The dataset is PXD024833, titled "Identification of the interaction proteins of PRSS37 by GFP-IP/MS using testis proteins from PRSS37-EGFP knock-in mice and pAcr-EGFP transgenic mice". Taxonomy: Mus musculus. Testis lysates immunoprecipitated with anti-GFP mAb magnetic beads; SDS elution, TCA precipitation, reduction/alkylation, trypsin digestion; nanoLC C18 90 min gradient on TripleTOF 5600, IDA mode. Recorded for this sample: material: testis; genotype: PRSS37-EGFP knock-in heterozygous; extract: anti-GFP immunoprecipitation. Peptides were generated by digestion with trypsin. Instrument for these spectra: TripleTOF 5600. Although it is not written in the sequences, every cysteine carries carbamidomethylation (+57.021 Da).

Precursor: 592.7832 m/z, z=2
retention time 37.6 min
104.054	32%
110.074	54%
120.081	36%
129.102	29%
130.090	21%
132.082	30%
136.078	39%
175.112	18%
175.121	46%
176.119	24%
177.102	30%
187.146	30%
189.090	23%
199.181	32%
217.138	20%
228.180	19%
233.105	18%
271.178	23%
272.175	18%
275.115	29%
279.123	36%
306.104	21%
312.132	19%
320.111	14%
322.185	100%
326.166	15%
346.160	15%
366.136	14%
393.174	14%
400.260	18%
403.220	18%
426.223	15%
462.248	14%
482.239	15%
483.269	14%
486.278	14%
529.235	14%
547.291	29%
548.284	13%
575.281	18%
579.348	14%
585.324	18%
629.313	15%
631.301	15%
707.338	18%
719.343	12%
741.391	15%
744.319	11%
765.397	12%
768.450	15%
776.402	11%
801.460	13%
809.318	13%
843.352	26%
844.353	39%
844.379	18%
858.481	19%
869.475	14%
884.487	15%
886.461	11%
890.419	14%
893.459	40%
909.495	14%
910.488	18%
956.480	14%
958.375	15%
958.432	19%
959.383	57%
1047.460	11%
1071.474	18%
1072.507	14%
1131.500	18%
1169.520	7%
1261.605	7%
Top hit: IIDYNEDFR
Confidence: 95%
Lower-ranked matches: -
Modifications: none
Theoretical neutral mass: 1183.5510 Da
Matched intensity: 21%
Backbone bonds with an ion: 5 of 8
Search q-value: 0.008
From protein: Cytoplasmic dynein 2 heavy chain 1 (Dync2h1, Q45VK7)
Organism: Mus musculus
Observed mass: 1183.552 Da
Fragment annotation: 322.185 (y2); 175.121 (y1); 136.078 (imm Y); 120.081 (imm F); 199.181 (a2); 275.115 (y4-NH3 2+); 843.352 (y6); 1071.474 (y8); 958.375 (y7)